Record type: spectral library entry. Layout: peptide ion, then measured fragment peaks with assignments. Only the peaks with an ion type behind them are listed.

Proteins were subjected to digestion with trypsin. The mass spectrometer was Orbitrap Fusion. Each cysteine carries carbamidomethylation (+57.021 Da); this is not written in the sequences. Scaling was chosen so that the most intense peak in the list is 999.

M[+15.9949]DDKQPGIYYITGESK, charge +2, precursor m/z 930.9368
215.1382/77 [int. IT] 216.1341/31 [y2-H2O] 217.0811/27 [int. ES] 226.1183/87 [int. QP]
234.1448/195 [y2] 244.1291/108 [int. DK] 263.0692/167 [b2] 268.1647/36 [int. PGI]
314.0982/84 [b3-CH4SO] 360.0845/28 [b3-H2O] 372.1867/35 [int. DKQ] 378.0953/185 [b3]
420.2082/179 [y4] 431.2295/33 [int. PGIY] 506.1923/139 [b4] 521.2546/305 [y5]
570.2522/294 [b5-CH4SO] 594.2889/49 [int. PGIYY] 614.2703/37 [b10 2+] 616.2337/165 [b5-H2O]
617.2269/41 [b5-NH3] 634.2489/314 [b5] 634.3411/98 [y6] 797.3991/145 [y7]
898.9316/41 [prec-CH4SO 2+] 922.4305/39 [prec-NH3 2+] 960.4615/204 [y8] 1130.5690/47 [y10]
1227.6223/999 [y11] 1338.6553/101 [y12-NH3]
How sure: 99%

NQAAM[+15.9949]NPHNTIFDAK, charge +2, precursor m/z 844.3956
218.1490/953 [y2] 226.0821/307 [b2-NH3] 243.1091/999 [b2] 297.1189/316 [b3-NH3]
314.1448/342 [b3] 333.1764/162 [y3] 385.1794/191 [b4] 480.2439/208 [y4]
1042.5326/676 [y9]
How sure: 99%

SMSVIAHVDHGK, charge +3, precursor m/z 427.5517
104.0531/189 [immonium M] 110.0713/497 [immonium H] 129.1021/345 [y1-H2O] 130.0862/119 [y1-NH3]
147.1124/188 [y1] 157.1333/101 [int. IA-CO] 185.1281/57 [int. IA] 187.1073/432 [y2-NH3]
191.0843/999 [a2] 195.0878/55 [int. HG] 204.1336/211 [y2] 209.1022/140 [int. AH]
219.0793/231 [b2] 253.0918/67 [int. DH] 300.1907/129 [int. SVI] 308.1697/51 [int. AHV]
322.1865/83 [int. IAH] 337.6704/82 [y6-H2O 2+] 341.1922/259 [y3] 346.6761/239 [y6 2+]
352.1601/95 [int. HVD] 382.1952/199 [y7 2+] 423.1951/52 [int. AHVD] 438.7365/190 [y8 2+]
456.2188/158 [y4] 523.2754/33 [y10-NH3 2+] 531.7871/110 [y10 2+] 537.2762/61 [y5-H2O]
555.2869/227 [y5] 674.3320/62 [y6-H2O] 692.3451/199 [y6] 763.3818/311 [y7]
876.4610/167 [y8]
How sure: 99%

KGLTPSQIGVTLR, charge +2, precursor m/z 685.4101
158.0920/27 [y1-NH3] 169.0971/28 [b2-NH3] 171.1126/37 [int. GL] 175.1184/157 [y1]
186.1236/71 [b2] 197.1275/35 [int. LT-H2O] 201.1230/30 [int. VT] 215.1388/102 [int. LT]
242.1490/106 [int. QI] 258.1440/36 [int. GVT] 281.1968/38 [b3-H2O] 299.2059/42 [b3]
382.2433/301 [b4-H2O] 400.2549/192 [b4] 485.7874/74 [y9 2+] 545.3408/78 [y5]
658.4271/71 [y6] 676.4073/94 [prec-H2O 2+] 676.8990/148 [prec-NH3 2+] 873.5121/38 [y8]
970.5657/999 [y9] 1071.6041/161 [y10] 1184.6998/35 [y11] 1241.7235/158 [y12]
How sure: 99%